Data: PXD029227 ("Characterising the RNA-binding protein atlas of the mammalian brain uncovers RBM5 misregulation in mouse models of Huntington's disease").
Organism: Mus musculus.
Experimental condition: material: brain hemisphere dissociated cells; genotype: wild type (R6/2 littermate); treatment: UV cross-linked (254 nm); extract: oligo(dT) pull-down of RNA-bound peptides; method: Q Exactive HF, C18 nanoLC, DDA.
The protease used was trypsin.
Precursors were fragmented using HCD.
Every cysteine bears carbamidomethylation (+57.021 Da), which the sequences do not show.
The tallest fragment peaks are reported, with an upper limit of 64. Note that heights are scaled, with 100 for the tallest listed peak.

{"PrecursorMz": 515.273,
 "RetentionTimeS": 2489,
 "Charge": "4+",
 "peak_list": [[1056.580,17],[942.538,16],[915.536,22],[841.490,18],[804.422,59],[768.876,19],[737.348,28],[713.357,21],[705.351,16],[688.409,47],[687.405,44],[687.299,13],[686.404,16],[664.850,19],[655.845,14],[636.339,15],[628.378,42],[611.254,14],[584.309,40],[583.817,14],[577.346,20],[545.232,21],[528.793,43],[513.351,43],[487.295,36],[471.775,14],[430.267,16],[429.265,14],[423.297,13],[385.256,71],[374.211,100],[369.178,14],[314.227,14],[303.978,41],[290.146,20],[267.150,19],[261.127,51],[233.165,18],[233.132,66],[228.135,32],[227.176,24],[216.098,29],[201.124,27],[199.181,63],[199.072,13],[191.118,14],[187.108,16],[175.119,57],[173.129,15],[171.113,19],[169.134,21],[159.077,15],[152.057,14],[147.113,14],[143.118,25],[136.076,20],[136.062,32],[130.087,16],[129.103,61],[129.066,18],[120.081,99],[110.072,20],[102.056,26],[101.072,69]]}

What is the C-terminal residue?
Arginine, written R.

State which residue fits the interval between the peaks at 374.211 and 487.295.
Here the gap is 113.084, a match for leucine or isoleucine (L/I) with its residue mass of 113.084.

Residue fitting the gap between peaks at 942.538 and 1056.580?
The gap amounts to 114.042; the matching residue is asparagine (N) at residue mass 114.043.

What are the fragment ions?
{"b3": 374.21, "y3": 385.26, "imm Q": 101.07, "a2": 233.13, "y1": 175.12, "b2": 261.13, "y4": 513.35, "y9^2": 528.79, "y5": 628.38, "y10-NH3^2": 584.31, "b4": 487.30, "b6-NH3": 713.36, "y12^2": 664.85, "y7": 841.49, "y9": 1056.58, "y8": 942.54, "y11^2": 636.34, "y10-H2O^2": 583.82, "y8^2": 471.78, "y12-H2O^2": 655.85, "b4-CH4SO": 423.30}

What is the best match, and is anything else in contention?
M[Oxidation]ILIQDGSQNTNVDKPLR [0.99]

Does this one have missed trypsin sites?
No missed sites.

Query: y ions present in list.
y1, y3, y4, y5, y7, y8, y9, y11 and y12.

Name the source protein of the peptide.
Far upstream element-binding protein 2 (Khsrp, Q3U0V1), residues 268 to 285.

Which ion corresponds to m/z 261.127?
It is b2 at m/z 261.127: the first 2 residues (MI), charge 1+.